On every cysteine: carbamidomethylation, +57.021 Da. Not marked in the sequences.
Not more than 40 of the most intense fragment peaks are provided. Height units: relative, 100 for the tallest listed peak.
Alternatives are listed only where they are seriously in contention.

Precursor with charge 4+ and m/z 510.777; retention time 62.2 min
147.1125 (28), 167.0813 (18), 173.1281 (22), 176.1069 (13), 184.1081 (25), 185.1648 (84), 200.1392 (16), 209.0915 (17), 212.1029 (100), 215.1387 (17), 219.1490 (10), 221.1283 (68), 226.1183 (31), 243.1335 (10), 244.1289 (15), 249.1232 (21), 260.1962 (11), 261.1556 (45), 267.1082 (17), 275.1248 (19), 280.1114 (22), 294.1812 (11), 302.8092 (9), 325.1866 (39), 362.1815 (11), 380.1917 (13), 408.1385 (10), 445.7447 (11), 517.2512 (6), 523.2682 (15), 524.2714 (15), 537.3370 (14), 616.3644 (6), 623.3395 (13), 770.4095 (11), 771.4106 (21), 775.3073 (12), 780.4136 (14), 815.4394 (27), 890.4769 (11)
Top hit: LVIPNLENAADHHELINK (0.85)
Intensity explained: 32% | Bond coverage: 5 of 17 | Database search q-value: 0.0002 | Protein match: Cerevisin (PRB1, P09232) | Location: 20-37 | Taxon: Saccharomyces cerevisiae | Neutral mass: 2039.079 Da | Peptide ends: one end was not made by the enzyme | Order not shown by the fragments: L1-N5, L6-D11, E14-I16
Interpreted peaks: 147.1125 [y1], 185.1648 [a2], 244.1289 [y2-17], 261.1556 [y2], 325.1866 [int(IPN)], 362.1815 [int(HEL-18)], 380.1917 [int(HEL)], 445.7447 [y7^2], 517.2512 [int(HHEL)], 537.3370 [b5], 616.3644 [y5], 890.4769 [y7]

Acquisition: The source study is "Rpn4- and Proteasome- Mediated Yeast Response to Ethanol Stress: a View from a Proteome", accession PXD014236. The sample is from Saccharomyces cerevisiae. enzyme=trypsin. Acquisition instrument: Q Exactive HF.